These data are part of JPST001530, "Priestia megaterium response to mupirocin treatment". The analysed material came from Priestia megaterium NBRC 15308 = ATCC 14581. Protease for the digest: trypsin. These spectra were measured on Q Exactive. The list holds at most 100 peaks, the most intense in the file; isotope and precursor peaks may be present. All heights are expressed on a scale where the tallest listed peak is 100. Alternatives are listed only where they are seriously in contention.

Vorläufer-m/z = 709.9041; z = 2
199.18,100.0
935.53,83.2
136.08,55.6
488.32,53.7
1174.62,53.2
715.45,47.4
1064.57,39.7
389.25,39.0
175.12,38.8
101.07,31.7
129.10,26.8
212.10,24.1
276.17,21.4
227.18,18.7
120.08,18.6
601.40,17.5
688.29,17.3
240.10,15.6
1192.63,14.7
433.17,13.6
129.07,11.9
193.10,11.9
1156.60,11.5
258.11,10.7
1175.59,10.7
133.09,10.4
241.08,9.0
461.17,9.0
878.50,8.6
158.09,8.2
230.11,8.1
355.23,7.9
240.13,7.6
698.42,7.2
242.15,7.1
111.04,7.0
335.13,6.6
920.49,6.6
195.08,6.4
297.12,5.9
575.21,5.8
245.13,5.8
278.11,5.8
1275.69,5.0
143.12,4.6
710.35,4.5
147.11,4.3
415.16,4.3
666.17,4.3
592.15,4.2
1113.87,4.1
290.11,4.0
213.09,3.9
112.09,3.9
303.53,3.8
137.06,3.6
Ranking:
- LIQEGYNIVLTR - 0.99
PTMs: none; Chemical formula: C64H107N17O19; Precursor error: +0.5 ppm; Bond coverage: 10 of 11; Species: Priestia megaterium; Precursor neutral mass: 1417.794 Da
Fragment annotation:
imm(Q): 101.07
imm(R-NH3): 112.09
imm(Y): 136.08
y1-NH3: 158.09
y1: 175.12
a2: 199.18
b2: 227.18
internal QE-CO: 230.11
internal QE-H2O: 240.10
internal IQ: 242.15
internal QE: 258.11
y2: 276.17
internal YN: 278.11
internal GYN: 335.13
b3: 355.23
y3: 389.25
y4: 488.32
y5: 601.40
y6-NH3: 698.42
y6: 715.45
y7: 878.50
y8: 935.53
y9: 1064.57
y10-H2O: 1174.62
y10-NH3: 1175.59
y10: 1192.63